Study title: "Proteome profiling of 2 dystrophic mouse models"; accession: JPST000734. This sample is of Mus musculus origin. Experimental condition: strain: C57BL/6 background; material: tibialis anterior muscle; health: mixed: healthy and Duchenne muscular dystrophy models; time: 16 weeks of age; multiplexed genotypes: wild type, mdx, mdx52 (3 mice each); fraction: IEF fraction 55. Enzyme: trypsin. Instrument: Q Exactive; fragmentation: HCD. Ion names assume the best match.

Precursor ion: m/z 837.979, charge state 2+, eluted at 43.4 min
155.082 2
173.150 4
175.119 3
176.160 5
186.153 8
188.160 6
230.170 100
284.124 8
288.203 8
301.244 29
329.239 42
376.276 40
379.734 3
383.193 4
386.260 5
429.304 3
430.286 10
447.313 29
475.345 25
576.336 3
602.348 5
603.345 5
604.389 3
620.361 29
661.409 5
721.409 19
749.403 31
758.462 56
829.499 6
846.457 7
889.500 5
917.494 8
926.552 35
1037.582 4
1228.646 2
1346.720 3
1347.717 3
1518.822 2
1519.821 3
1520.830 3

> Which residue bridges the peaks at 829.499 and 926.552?
The gap comes to 97.053. The residue that fits is proline (P), residue mass 97.053.

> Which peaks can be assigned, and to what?
376.276 [y1], 475.345 [y2], 604.389 [y3], 661.409 [y4], 758.462 [y5], 379.734 [y5++], 829.499 [y6], 926.552 [y7], 1346.720 [y10], 329.239 [b1], 430.286 [b2], 620.361 [b3], 749.403 [b4], 846.457 [b5], 917.494 [b6], 1037.582 [y8-H2O], 1228.646 [y9-NH3], 602.348 [b3-H2O], 301.244 [a1], 721.409 [a4], 889.500 [a6], 155.082 [PG internal], 284.124 [PGE internal], 383.193 [PGEV internal], 230.170 [tag ion], 1347.717 [y10 13C]

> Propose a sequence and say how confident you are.
(tmt)-VTW(kyn)EPAPGEVK(tmt)
Conf.: good
Close rivals: none in contention

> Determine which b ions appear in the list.
b1, b2, b3, b4, b5 and b6.

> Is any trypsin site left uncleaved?
The peptide contains none.

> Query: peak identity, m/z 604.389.
The peak at m/z 604.389 belongs to y3, i.e. the last 3 residues (EVK), charge 1+.